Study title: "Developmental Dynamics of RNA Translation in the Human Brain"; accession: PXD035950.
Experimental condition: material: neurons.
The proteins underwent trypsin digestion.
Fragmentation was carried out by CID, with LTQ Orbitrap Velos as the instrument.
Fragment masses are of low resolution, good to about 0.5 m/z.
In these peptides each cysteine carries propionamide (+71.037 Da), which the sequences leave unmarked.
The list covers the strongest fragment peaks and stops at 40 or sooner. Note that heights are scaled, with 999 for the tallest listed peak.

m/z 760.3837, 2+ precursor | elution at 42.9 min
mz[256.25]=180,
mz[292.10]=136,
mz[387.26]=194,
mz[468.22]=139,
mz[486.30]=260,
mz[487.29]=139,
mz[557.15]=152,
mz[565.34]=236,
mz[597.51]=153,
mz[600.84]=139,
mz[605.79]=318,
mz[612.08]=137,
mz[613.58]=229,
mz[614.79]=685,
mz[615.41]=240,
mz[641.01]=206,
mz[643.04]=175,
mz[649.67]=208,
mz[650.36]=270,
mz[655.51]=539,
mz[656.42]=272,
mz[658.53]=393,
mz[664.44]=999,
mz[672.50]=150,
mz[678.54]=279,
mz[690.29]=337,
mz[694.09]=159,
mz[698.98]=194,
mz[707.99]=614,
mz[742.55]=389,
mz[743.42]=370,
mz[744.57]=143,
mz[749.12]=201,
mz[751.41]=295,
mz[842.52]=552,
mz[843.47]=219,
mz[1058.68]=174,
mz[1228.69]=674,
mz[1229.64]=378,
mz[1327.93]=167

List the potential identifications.
TKEQANAVSEAVVSS
Posterior probability: 99%

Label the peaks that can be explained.
* 664.44 = b13²⁺
* 614.79 = b12²⁺
* 1228.69 = b12
* 707.99 = b14²⁺
* 842.52 = b8
* 655.51 = b6-NH3 or b13-H2O²⁺
* 1229.64 = b12 13C
* 751.41 = parent-H2O²⁺
* 678.54 = y7
* 565.34 = b11²⁺
* 843.47 = b8 13C
* 1058.68 = b10
* 1327.93 = b13
* 672.50 = b6
* 292.10 = y3

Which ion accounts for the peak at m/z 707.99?
The ion b14²⁺ accounts for m/z 707.99: the first 14 residues (TKEQANAVSEAVVS), charge 2+.

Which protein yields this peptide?
Gamma-synuclein (SNCG, O76070), residues 59 to 73.

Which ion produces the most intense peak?
The peak at m/z 664.44 is the ion b13²⁺, which here means the first 13 residues (TKEQANAVSEAVV), charge 2+.